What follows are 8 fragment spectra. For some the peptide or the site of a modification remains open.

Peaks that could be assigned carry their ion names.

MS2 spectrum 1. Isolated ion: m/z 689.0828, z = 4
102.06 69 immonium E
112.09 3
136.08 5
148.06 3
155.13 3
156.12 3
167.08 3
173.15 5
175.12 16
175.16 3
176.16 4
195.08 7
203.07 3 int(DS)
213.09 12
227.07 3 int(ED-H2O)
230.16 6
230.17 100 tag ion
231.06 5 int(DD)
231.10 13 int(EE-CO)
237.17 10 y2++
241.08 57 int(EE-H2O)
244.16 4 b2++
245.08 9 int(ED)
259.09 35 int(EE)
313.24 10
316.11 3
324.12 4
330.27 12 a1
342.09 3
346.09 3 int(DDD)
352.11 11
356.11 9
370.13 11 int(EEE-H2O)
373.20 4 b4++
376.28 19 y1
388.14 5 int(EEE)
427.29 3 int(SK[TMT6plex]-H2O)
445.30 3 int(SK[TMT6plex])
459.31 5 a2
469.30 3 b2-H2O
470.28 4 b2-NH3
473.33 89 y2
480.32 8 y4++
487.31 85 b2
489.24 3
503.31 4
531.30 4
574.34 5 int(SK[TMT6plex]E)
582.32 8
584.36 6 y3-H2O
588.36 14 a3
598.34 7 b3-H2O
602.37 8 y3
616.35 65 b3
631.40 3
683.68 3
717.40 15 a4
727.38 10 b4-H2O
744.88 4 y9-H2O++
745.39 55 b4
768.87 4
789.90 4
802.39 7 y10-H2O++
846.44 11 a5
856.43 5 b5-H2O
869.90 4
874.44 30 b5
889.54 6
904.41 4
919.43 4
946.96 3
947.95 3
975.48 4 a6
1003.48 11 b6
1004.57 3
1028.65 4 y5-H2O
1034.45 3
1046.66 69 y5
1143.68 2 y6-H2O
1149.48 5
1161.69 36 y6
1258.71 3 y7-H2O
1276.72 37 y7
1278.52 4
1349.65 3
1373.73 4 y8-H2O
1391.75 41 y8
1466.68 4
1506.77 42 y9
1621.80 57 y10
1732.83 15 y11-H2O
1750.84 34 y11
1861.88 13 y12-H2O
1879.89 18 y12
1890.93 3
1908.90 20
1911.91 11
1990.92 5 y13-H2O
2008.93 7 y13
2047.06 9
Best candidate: [TMT6plex]-KEEEEEEDDDDDSK[TMT6plex]EPK[TMT6plex], probability 0.98
Protein: Chromodomain-helicase-DNA-binding protein 4 (CHD4, Q14839)

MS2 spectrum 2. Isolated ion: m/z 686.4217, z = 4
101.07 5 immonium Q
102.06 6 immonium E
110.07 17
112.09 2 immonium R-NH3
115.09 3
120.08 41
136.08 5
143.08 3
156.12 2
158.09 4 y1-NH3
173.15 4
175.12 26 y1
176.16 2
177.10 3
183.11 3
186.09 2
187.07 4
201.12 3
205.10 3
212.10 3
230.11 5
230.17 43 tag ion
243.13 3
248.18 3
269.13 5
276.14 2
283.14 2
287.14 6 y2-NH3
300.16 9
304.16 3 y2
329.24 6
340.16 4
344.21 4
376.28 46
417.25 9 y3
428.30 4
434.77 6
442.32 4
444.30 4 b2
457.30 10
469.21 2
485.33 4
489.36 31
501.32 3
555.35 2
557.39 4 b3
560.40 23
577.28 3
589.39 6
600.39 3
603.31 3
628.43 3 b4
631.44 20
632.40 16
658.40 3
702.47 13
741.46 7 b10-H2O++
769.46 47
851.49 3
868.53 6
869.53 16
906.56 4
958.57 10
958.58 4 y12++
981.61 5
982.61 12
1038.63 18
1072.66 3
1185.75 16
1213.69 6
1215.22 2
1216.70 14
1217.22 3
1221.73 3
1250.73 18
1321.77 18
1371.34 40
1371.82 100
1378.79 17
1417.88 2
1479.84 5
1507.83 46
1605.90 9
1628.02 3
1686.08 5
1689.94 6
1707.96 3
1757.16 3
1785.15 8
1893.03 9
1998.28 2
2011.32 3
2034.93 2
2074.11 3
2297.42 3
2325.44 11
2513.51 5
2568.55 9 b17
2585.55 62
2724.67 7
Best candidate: [TMT6plex]-TLLAQAN[Deamidated]SK[TMT6plex]LQLLK[TMT6plex]DLER, probability 0.35 / [TMT6plex]-TLLAQANSK[TMT6plex]LQ[Deamidated]LLK[TMT6plex]DLER, probability 0.05

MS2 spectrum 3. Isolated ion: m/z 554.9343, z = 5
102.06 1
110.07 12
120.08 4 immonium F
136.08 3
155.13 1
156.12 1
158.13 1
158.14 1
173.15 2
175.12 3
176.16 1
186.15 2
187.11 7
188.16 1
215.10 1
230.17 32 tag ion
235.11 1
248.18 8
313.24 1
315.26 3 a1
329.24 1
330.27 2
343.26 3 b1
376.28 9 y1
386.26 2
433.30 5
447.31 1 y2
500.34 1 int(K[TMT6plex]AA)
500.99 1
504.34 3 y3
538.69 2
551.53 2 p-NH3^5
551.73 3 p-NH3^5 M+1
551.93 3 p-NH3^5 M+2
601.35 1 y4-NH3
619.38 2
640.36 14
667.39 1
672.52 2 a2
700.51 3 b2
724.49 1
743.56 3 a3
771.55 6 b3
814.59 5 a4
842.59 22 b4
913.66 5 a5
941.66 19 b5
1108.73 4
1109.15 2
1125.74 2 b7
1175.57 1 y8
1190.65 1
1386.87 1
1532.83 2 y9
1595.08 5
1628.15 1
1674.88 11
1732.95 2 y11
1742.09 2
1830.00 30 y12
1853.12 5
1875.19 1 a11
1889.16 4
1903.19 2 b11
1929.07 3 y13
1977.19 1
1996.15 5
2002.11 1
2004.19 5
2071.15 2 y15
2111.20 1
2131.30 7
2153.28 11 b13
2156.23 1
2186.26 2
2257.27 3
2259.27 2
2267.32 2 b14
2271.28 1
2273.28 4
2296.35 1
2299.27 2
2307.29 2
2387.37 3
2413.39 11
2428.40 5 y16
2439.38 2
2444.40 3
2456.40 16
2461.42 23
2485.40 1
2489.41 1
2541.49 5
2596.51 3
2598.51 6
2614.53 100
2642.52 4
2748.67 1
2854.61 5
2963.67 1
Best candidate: [TMT6plex]-IK[TMT6plex]AAVPSIK[TMT6plex]FC[Carbamidomethyl]LDNGAK[TMT6plex] + a sodium ion in place of a proton (+21.982 Da) (site open), probability 0.90
Protein: Phosphoglycerate kinase 1 (PGK1, P00558)

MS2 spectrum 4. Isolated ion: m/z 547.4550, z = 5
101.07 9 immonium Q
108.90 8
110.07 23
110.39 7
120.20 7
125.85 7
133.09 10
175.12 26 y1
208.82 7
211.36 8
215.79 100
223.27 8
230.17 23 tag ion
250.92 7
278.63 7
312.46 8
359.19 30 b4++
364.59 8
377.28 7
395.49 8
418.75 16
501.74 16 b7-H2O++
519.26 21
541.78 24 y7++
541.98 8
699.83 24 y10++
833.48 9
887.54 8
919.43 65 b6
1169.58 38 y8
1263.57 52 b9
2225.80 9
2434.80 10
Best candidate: [TMT6plex]-RDTDSDTQDANDSSC[Carbamidomethyl]K[TMT6plex]SSER picked at isotope +1, probability 0.90
Protein: Disks large-associated protein 4 (DLGAP4, Q9Y2H0)

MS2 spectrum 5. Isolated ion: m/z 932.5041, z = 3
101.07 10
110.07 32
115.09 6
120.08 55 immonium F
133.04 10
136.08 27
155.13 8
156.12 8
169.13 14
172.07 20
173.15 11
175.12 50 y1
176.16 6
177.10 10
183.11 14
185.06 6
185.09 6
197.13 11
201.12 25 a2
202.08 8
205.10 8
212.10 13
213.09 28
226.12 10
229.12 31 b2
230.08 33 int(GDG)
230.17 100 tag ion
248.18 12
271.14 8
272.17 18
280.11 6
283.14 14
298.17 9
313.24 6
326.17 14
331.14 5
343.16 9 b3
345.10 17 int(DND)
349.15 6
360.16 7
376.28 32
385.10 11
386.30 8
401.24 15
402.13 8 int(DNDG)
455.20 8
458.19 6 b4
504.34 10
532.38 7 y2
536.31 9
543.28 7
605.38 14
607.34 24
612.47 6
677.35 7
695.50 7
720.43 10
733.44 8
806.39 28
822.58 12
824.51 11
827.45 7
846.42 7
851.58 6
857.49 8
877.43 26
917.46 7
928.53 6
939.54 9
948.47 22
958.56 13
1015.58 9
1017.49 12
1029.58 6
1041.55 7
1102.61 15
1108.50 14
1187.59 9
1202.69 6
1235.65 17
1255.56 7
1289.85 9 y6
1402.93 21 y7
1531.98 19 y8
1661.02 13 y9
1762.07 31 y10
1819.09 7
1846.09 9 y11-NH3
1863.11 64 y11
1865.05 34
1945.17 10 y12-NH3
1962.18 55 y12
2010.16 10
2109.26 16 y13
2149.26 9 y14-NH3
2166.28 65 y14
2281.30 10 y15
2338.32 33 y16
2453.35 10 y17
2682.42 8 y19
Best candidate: IDNDGDGFVTTEELK[TMT6plex]TWIK[TMT6plex]R, probability 0.99
Protein: Reticulocalbin-1 (RCN1, Q15293)

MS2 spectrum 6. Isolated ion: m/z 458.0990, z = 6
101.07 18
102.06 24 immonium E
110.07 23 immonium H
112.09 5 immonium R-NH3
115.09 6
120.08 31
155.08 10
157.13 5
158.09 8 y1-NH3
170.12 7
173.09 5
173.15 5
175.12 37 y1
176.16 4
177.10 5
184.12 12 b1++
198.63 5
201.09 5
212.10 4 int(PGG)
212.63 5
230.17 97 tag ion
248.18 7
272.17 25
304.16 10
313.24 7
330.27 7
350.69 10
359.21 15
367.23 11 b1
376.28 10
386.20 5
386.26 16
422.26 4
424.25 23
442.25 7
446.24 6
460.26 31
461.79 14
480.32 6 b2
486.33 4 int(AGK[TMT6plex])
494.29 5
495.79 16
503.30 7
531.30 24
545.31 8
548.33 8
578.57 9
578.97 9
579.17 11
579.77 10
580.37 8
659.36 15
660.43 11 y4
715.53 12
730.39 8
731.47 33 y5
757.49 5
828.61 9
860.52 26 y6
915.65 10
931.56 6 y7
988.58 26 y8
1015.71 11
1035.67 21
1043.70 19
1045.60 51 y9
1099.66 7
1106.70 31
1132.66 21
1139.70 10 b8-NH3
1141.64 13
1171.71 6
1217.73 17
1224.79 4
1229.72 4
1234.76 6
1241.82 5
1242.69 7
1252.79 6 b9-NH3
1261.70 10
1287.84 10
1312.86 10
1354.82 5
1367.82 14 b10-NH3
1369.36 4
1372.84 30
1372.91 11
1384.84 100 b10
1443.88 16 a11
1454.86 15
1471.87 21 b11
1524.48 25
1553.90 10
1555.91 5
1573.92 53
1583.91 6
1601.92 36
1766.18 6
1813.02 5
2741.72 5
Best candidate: [TMT6plex]-HLLRPRPGLDSEPGGAEAGK[TMT6plex]AR picked at isotope +1, probability 0.98
Protein: Neurobeachin-like protein 2 (NBEAL2, Q6ZNJ1)

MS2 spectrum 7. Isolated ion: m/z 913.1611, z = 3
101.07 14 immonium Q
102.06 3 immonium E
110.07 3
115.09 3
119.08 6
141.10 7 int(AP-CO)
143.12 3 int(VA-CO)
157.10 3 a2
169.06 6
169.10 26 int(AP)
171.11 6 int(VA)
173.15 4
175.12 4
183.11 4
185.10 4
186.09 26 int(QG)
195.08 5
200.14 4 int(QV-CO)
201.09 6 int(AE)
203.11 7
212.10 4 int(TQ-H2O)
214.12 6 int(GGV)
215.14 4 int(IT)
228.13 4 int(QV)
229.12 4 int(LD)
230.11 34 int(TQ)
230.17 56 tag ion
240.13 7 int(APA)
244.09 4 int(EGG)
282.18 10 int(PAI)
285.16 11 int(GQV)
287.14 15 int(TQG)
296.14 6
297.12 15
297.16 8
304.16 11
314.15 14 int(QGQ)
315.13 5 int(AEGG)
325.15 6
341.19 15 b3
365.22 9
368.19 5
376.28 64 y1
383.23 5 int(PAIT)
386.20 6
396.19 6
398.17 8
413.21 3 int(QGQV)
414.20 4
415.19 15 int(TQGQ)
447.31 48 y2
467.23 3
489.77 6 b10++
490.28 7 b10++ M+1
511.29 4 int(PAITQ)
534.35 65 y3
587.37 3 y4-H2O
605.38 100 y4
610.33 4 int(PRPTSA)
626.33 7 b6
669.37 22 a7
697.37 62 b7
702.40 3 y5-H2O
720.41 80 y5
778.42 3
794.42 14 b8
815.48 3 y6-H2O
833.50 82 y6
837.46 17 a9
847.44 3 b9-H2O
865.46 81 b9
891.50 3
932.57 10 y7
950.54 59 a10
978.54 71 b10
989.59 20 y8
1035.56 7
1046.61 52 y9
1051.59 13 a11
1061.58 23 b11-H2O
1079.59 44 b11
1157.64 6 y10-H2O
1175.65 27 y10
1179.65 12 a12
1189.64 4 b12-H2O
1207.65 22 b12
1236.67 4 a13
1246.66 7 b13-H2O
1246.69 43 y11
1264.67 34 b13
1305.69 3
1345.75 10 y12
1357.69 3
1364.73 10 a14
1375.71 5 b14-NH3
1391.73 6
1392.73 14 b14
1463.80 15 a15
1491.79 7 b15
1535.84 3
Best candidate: SPRPTSAPAITQGQVAEGGVLDASAK[TMT6plex], probability 0.99
Protein: Protein 4.1 (EPB41, P11171)

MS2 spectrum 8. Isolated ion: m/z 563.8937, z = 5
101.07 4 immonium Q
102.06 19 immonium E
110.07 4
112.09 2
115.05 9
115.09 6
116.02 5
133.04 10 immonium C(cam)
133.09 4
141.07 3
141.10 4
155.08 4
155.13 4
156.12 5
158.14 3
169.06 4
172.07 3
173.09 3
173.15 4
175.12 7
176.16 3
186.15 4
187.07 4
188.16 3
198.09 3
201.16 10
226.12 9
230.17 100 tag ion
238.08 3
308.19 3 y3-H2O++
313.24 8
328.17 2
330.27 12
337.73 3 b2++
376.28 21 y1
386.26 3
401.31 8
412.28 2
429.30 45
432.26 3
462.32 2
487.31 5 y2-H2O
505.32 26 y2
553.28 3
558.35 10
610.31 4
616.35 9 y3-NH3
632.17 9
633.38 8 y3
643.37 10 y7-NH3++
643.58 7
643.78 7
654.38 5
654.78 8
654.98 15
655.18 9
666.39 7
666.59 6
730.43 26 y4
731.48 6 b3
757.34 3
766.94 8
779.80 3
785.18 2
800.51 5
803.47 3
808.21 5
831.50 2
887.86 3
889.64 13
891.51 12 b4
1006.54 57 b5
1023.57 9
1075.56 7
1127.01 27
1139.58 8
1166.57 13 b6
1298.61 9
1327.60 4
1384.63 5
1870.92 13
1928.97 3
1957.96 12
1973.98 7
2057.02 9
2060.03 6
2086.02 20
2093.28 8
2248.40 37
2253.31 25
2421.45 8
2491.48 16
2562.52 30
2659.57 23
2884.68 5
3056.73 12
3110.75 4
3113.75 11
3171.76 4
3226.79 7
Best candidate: [TMT6plex]-SK[TMT6plex]GC[Carbamidomethyl]DC[Carbamidomethyl]C[Carbamidomethyl]GEK[TMT6plex]SQPQEK[TMT6plex] picked at isotope +1, probability 0.99
Protein: Telomere-associated protein RIF1 (RIF1, Q5UIP0)

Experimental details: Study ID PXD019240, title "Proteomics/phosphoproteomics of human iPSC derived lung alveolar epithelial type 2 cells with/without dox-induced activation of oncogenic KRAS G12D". The specimen is from Homo sapiens. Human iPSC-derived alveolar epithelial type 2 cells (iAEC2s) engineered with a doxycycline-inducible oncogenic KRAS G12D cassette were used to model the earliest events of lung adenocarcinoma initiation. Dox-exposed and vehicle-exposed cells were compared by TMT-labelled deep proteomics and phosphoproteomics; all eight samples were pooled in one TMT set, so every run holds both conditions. Proteolysis was carried out with trypsin. Note that the instrument was Q Exactive HF-X. The peak lists were processed by MaxQuant, which moves fragments of known charge to their 1+ m/z.